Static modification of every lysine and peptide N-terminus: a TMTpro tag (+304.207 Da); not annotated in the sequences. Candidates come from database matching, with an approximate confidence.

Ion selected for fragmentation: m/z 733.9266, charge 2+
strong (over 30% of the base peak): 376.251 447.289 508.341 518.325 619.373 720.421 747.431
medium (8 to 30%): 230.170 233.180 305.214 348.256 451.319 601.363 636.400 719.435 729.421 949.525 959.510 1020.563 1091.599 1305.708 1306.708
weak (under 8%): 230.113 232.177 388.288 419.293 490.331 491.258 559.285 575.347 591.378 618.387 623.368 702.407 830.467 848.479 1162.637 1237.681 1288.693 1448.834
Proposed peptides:
- AAATQPDGK	confident
Modifications: only the fixed ones
Calculated mass: 1465.8386 Da
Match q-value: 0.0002
Source protein: Staphylococcal nuclease domain-containing protein 1 (Snd1, Q78PY7)
Protein's organism: Mus musculus
Measured neutral mass: 1465.839 Da
Order taken from the database: none
Fragment annotation:
m/z 720.421: y4
m/z 508.341: y2
m/z 747.431: b5
m/z 376.251: b1
m/z 447.289: b2
m/z 518.325: b3
m/z 619.373: b4
m/z 959.510: b7
m/z 305.214: whole tag
m/z 729.421: b5-H2O
m/z 348.256: a1
m/z 719.435: a5
m/z 949.525: y6
m/z 451.319: y1
m/z 601.363: b4-H2O
m/z 1020.563: y7
m/z 1091.599: y8
m/z 490.331: a3
m/z 830.467: y5-H2O
m/z 623.368: y3
m/z 848.479: y5
m/z 419.293: a2
m/z 591.378: a4
m/z 702.407: y4-H2O
m/z 230.113: TQ internal

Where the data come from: The sample under study is from Mus musculus. The sample: strain: C57BL/6J; genotype: wild type; mixed in run: ages 6, 15, 24 and 30 months. The protein sample was treated with trypsin for digestion. Data were collected on Orbitrap Fusion Lumos.